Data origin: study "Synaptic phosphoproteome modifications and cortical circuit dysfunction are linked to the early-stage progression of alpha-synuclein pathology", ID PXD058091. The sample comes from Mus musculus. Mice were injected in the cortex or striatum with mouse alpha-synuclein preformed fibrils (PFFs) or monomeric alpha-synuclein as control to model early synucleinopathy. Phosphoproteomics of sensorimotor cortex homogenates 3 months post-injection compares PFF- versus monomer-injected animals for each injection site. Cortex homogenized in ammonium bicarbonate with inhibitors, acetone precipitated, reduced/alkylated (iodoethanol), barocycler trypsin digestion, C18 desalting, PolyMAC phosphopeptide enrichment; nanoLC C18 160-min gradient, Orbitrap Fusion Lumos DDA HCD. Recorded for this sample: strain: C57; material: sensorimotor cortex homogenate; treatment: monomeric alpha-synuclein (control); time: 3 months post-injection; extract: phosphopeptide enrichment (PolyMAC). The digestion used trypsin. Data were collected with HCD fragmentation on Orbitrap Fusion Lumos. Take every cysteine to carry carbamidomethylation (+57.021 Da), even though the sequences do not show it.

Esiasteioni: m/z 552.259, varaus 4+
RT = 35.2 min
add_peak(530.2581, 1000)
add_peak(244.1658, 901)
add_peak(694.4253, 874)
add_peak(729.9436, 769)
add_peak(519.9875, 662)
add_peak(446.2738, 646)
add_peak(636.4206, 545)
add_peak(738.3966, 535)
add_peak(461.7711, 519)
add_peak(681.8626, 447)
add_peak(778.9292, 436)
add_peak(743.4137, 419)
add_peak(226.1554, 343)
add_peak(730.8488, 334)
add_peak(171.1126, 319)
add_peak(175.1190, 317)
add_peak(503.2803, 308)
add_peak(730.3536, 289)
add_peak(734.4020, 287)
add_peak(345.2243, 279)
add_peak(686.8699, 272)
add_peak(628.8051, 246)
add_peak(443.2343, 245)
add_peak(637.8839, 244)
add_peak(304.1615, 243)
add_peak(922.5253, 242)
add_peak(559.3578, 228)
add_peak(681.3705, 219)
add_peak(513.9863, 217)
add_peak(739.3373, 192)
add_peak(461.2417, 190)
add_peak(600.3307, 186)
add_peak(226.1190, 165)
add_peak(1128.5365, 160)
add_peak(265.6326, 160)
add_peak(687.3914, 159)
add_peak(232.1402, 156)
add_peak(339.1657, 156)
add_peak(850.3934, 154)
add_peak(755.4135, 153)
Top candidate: PS[Phospho]GSKDQAVGAGGEFGGHDKPK
Probability correct: 0.55
Close rivals: PSGS[Phospho]KDQAVGAGGEFGGHDKPK - 0.35
From protein: Vesicular inhibitory amino acid transporter (Slc32a1, O35633); Protein positions: 94-115; Protein's organism: Mus musculus
Interpreted peaks, taking the likeliest candidate: 244.1658 [y2]; 738.3966 [y7]; 226.1554 [y2-H2O]; 628.8051 [y13++]; 443.2343 [y8++]; 304.1615 [y5-NH3++]; 681.3705 [y6]; 1128.5365 [y11]